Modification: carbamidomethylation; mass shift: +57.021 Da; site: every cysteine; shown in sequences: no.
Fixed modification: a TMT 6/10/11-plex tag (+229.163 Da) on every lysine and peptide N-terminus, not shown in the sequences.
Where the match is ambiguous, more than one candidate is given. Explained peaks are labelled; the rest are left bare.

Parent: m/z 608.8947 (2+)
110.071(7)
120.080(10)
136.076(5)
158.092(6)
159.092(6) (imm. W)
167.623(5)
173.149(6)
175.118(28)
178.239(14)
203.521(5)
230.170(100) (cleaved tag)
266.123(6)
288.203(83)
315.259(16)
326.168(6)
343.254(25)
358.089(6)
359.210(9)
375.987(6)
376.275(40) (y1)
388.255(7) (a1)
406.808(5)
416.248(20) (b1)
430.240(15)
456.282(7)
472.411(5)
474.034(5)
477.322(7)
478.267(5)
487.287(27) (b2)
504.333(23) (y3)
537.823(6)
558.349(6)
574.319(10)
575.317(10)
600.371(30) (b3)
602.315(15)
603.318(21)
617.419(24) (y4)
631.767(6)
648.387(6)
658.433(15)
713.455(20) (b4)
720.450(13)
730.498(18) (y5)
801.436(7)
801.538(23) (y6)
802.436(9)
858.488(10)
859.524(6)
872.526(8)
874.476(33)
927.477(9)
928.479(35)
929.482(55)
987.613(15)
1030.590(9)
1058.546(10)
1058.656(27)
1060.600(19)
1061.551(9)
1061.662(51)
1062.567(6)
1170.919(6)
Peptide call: WALIAGK, 85% or WAILAGK, 10%
Modified residues: only the fixed ones
Calculated mass: 1215.7745 Da

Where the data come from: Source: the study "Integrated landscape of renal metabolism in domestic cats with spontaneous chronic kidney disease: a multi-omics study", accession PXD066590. This sample is of Felis catus origin. Sample details: material: kidney medulla. Enzyme: trypsin. The instrument used was Orbitrap Fusion Lumos.